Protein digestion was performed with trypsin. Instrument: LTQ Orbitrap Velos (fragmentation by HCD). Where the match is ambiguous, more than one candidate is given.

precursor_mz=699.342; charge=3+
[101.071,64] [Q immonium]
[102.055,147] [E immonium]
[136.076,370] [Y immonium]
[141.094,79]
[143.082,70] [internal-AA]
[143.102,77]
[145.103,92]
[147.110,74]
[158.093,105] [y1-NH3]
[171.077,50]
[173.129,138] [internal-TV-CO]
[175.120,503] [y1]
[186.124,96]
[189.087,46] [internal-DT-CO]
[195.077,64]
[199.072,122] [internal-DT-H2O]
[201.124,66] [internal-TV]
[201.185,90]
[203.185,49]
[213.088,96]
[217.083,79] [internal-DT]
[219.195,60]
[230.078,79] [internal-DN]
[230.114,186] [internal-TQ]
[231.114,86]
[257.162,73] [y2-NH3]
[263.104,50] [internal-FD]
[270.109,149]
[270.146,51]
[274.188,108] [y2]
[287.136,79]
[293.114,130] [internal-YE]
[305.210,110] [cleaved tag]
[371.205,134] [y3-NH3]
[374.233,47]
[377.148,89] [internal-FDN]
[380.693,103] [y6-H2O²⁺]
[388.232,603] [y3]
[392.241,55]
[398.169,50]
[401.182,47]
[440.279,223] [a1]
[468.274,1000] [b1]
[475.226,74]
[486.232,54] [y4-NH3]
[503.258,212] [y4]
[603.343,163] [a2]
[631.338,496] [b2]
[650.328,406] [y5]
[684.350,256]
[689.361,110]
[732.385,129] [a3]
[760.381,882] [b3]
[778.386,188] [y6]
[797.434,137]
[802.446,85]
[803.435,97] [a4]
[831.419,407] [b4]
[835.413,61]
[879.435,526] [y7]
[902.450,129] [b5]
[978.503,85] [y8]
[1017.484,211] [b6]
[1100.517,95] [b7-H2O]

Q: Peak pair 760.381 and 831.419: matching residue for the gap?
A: The separation is 71.038, consistent with alanine (A) at residue mass 71.037.

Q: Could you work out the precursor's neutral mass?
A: Evaluating 3 × (m/z − 1.00728) gives 2095.004 Da.

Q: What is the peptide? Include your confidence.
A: [+304.2054]-YYEAADTVTQFDNVR (very strong, 99%)

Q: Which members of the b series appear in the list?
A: b1, b2, b3, b4, b5 and b6.

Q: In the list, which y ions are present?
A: y1, y2, y3, y4, y5, y6, y7 and y8.